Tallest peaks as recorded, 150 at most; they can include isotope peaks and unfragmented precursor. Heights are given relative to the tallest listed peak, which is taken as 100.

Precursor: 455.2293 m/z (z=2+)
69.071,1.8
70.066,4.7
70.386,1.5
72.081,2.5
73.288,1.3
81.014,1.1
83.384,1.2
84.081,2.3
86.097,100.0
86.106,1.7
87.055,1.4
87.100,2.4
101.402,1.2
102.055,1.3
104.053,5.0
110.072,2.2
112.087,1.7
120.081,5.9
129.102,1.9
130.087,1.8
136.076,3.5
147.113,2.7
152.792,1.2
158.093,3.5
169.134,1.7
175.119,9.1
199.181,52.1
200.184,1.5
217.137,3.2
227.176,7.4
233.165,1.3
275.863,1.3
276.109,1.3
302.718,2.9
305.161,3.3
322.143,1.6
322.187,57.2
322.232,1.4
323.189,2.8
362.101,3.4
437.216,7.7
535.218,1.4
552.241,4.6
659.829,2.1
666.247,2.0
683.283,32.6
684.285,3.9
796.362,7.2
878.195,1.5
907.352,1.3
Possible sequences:
1) IIMDDFR, 0.99
Elemental formula: C40H64N10O12S
Bonds covered: 6 of 6
Species: Caenorhabditis elegans
Order taken from the database: none
Interpreted peaks:
86.10: immonium L/I
87.10: immonium L/I isotope
104.05: immonium M
112.09: immonium R-17
120.08: immonium F
158.09: y1-17
175.12: y1
199.18: a2
200.18: a2 isotope
227.18: b2
305.16: y2-17
322.19: y2
323.19: y2 isotope
362.10: int. MDD
437.22: y3
535.22: y4-17
552.24: y4
683.28: y5
684.29: y5 isotope
796.36: y6

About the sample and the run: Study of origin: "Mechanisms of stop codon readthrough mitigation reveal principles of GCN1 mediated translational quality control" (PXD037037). Species in the dataset: Caenorhabditis elegans and Homo sapiens. Peptides were generated by digestion with trypsin. Fragmentation was carried out by HCD, with Q Exactive HF as the instrument.